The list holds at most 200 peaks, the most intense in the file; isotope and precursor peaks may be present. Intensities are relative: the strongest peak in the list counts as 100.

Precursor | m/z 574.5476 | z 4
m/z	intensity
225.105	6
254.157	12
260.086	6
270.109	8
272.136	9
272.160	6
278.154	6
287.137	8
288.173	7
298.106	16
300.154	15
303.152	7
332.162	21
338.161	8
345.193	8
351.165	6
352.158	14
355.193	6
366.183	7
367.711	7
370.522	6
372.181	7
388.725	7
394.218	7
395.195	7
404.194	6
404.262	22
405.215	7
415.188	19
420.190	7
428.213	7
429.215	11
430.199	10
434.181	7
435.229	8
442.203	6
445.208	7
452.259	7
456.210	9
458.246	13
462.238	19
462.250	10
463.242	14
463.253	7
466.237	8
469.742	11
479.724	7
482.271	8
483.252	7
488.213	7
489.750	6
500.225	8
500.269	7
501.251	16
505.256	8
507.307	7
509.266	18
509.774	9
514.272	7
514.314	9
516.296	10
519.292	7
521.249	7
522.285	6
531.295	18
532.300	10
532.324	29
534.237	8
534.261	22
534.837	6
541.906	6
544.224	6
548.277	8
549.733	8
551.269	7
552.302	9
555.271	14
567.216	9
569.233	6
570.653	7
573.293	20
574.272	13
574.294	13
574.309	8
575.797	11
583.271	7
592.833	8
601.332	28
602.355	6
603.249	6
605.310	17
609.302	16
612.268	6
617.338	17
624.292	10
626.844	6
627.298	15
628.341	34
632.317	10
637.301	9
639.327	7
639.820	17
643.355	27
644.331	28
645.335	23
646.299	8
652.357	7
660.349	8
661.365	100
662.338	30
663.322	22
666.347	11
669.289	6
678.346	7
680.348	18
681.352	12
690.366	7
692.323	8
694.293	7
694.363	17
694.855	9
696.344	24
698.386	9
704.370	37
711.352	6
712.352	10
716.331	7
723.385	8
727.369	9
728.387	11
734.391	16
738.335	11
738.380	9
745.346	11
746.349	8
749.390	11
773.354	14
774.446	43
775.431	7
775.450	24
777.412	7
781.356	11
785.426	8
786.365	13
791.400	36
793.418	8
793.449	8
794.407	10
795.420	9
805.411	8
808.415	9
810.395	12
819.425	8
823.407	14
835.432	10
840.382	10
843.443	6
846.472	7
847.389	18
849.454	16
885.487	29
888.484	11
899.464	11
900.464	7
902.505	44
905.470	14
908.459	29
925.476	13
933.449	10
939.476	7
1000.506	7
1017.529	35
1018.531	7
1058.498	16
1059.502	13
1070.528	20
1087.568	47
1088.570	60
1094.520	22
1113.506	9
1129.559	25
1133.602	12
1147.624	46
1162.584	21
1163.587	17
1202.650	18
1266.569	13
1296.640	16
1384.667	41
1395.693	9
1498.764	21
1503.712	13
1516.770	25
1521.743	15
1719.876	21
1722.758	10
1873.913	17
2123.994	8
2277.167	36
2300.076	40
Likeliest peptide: QKHSQAVEE(+57.02)LADQLEQTKR, 90%
Mods: carbamidomethylation on E9
Elemental formula: C95H159N31O35
Matched intensity: 33%
From protein: Myosin-9 (Myh9, Q8VDD5)
Location: 1192-1210
Measured neutral mass: 2294.161 Da
Peak assignments:
- 272.160: E(+57.02)L-CO internal
- 287.137: SQA internal
- 300.154: E(+57.02)L internal
- 332.162: b6-NH3(2+)
- 394.218: b3
- 404.262: y3
- 428.213: QAVE internal
- 500.269: y8-H2O(2+)
- 509.266: y8(2+)
- 514.314: y4-H2O
- 532.324: y4
- 601.332: y10(2+)
- 609.302: b5
- 639.820: b11(2+)
- 643.355: y5-H2O
- 644.331: y5-NH3
- 645.335: y5-NH3 isotope
- 652.357: a6
- 661.365: y5
- 662.338: b6-H2O
- 663.322: b6-NH3
- 680.348: b6
- 681.352: b6 isotope
- 694.363: y11(2+)
- 774.446: y6
- 775.450: y6 isotope
- 808.415: y13(2+)
- 835.432: y14-NH3(2+)
- 885.487: y7-NH3
- 899.464: y15-NH3(2+)
- 902.505: y7
- 908.459: b8
- 1000.506: y8-NH3
- 1017.529: y8
- 1018.531: y8 isotope
- 1088.570: y9
- 1094.520: b9
- 1498.764: y12-H2O
- 1503.712: b13-H2O
- 1516.770: y12
- 1521.743: b13
- 1873.913: b16-H2O

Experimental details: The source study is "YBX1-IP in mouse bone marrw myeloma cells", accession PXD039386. The sample is from Mus musculus. The sample: material: bone marrow myeloma cells; treatment: immunoprecipitation with anti-YBX1 antibody; extract: YBX1 immunoprecipitate, in-gel trypsin digest. Protein cleavage by trypsin. Acquisition: CID on Q Exactive HF.